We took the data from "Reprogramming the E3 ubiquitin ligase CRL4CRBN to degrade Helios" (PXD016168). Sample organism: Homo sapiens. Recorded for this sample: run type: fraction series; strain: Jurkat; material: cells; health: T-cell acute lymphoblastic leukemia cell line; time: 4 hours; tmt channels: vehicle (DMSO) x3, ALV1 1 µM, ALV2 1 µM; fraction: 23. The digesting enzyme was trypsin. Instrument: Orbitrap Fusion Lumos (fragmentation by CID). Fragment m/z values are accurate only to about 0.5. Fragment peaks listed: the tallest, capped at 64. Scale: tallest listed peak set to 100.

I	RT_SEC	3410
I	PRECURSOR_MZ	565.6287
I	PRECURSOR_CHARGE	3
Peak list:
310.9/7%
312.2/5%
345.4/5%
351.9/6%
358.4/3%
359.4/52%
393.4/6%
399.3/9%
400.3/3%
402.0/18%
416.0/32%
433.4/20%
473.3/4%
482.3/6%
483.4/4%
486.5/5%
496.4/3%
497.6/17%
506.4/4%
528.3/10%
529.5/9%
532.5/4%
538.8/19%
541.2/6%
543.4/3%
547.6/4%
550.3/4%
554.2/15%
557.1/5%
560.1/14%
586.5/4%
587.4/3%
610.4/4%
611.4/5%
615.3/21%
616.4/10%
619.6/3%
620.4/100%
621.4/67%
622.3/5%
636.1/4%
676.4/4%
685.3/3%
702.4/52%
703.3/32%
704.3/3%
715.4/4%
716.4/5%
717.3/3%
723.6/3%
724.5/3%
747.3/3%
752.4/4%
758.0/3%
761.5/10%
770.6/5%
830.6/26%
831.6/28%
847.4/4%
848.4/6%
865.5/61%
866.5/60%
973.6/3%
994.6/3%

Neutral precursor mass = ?
1693.864 Da; that is (m/z − 1.00728) times 3.

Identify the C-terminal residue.
That is arginine (R).

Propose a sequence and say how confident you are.
(+229.16)-YLNPLYSSESHR (99%)

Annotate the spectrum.
| m/z | ion |
|---|---|
| 312.2 | y2 |
| 399.3 | y3 |
| 528.3 | y4 |
| 615.3 | y5 |
| 702.4 | y6 |
| 865.5 | y7 |
| 433.4 | y7++ |
| 538.8 | y9++ |
| 393.4 | b1 |
| 506.4 | b2 |
| 620.4 | b3 |
| 830.6 | b5 |
| 416.0 | b5++ |
| 497.6 | b6++ |
| 359.4 | y9+++ or b4++ |
| 400.3 | y3 13C |
| 616.4 | y5 13C |